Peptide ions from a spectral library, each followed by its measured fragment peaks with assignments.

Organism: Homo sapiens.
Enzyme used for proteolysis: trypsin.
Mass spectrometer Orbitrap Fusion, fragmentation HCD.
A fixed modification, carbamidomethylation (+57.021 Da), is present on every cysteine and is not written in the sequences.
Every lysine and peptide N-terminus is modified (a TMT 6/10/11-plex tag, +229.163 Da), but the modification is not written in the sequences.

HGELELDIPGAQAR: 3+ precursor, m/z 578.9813
(155.081 0.084) (internal PG); (158.092 0.082) (y_1-NH3+); (167.093 0.038); (175.119 0.198) (y_1+)
(175.156 0.030); (186.154 0.031); (197.127 0.034); (201.123 0.059)
(215.138 0.057) (internal EL-CO); (225.123 0.047) (internal EL-H2O); (226.120 0.053) (internal PGA); (226.271 0.181)
(229.124 0.042); (230.170 0.314) (tag ion); (243.134 0.061) (internal EL); (248.180 0.035)
(257.125 0.030) (internal GAQ); (263.152 0.061); (272.135 0.030); (277.148 0.188) (b_3++)
(300.166 0.250) (y_6++); (310.687 0.049); (315.262 0.052); (319.695 0.061)
(333.691 0.190) (b_4++); (339.235 0.029) (a_1+); (340.153 0.031); (343.253 0.125)
(354.177 0.083) (internal PGAQ); (367.228 0.100) (b_1+); (376.275 0.083); (384.214 0.081)
(398.212 0.219) (b_5++); (424.250 0.055) (b_2+); (425.214 0.043) (internal PGAQA); (430.212 0.030)
(442.244 0.029); (445.250 0.063) (y_4+); (456.334 0.061); (502.271 0.292) (y_5+)
(506.283 0.048); (512.268 0.049) (b_7++); (525.300 0.070) (a_3+); (539.289 0.036)
(544.223 0.032); (553.290 0.567) (b_3+); (561.235 0.030); (582.296 0.097) (y_6-NH3+)
(599.324 1.000) (y_6+); (601.339 0.037); (602.363 0.036); (638.385 0.033)
(666.376 0.244) (b_4+); (699.421 0.095); (700.423 0.117); (712.407 0.131) (y_7+)
(767.421 0.053) (a_5+); (795.418 0.357) (b_5+); (827.430 0.073) (y_8+); (908.493 0.041) (b_6+)
(918.852 0.031); (940.518 0.043) (y_9+); (990.866 0.033); (1023.527 0.300) (b_7+)
Conf.: 99%